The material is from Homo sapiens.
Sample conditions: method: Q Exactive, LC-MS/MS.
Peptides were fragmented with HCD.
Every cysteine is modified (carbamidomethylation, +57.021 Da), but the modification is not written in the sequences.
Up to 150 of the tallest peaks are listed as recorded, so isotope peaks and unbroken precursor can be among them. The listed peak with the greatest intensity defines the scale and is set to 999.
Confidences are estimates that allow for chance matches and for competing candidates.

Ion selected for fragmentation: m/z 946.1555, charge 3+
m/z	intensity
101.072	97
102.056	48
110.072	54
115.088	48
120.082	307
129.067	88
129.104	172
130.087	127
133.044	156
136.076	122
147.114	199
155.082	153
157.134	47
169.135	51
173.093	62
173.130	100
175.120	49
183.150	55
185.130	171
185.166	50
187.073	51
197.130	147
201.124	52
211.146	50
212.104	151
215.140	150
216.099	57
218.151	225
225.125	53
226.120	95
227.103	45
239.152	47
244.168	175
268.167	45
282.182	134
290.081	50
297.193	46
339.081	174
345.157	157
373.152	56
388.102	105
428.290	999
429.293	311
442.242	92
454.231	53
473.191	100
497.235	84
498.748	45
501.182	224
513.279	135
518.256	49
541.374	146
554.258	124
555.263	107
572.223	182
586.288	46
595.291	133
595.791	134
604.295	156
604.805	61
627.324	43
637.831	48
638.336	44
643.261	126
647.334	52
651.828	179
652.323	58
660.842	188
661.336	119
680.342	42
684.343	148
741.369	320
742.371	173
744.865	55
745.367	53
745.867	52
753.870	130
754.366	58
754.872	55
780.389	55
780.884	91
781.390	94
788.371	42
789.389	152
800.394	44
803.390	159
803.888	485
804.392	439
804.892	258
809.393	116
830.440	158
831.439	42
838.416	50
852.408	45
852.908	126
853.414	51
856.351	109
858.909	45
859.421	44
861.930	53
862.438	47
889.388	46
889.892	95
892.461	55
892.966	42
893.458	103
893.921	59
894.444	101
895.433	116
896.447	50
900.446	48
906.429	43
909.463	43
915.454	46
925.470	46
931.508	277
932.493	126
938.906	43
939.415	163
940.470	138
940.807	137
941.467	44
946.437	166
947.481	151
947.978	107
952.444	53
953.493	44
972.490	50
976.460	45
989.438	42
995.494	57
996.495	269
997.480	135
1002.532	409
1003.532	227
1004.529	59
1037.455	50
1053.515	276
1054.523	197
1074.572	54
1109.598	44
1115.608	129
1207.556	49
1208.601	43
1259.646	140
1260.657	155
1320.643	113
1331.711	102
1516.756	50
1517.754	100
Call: VRGQ(+0.98)AGGGGPGTGPGLGEAGSLATCELPLAK
Match confidence: very high, 99%
Modifications: deamidation on Q4 | Formula: C119H198N36O42S | Monoisotopic mass: 2835.4185 Da | Bonds covered: 21 of 30
Marked peaks: internal AG-CO at 101.07, imm. E at 102.06, internal AG at 129.07, y1-H2O+ at 129.10, y1-NH3+ at 130.09, imm. C(cam) at 133.04, y1+ at 147.11, internal GP at 155.08, internal LA-CO at 157.13, internal AT at 173.09, internal LP-CO at 183.15, internal LA at 185.13, internal GQ(+0.98) at 187.07, y2-NH3+ at 201.12, internal LP at 211.15, internal GGP at 212.10, internal GTG at 216.10, y2+ at 218.15, b2-NH3+ at 239.15, internal PGL at 268.17, internal PLA at 282.18, internal CE at 290.08, y4+ at 428.29, y4+ 13C at 429.29, b4+ at 442.24, internal PGLGE at 454.23, b12++ at 498.75, b5+ at 513.28, b13-H2O++ at 518.26, y5+ at 541.37, b15-H2O++ at 595.29, b15-NH3++ at 595.79, b15++ at 604.30, b7+ at 627.32, b16-H2O++ at 651.83, b16++ at 660.84, b17-H2O++ at 680.34, b8+ at 684.34, b9+ at 741.37, b9+ 13C at 742.37, b18-H2O++ at 744.87, b18-H2O++ 13C at 745.37, b18-H2O++ 13C2 at 745.87, b18++ at 753.87, b18++ 13C at 754.37, b18++ 13C2 at 754.87, b19-H2O++ at 780.39, b19-NH3++ at 780.88, b19-NH3++ 13C at 781.39, b19++ at 789.39, b20-NH3++ at 809.39, y7+ at 830.44, y7+ 13C at 831.44, b10+ at 838.42, b21-H2O++ at 852.41, b21-NH3++ at 852.91, b21-NH3++ 13C at 853.41, y18++ at 892.46, y18++ 13C at 892.97, b11+ at 895.43, y8+ at 931.51, precursor-NH3+++ at 940.47, precursor-NH3+++ 13C at 940.81, b23++ at 953.49, b24-NH3++ at 995.49, b12+ at 996.50, y9+ at 1002.53, y9+ 13C at 1003.53, y9+ 13C2 at 1004.53, b13+ at 1053.52, b13+ 13C at 1054.52, y10+ at 1115.61, y12+ at 1259.65, y12+ 13C at 1260.66, b16+ at 1320.64, y15+ at 1516.76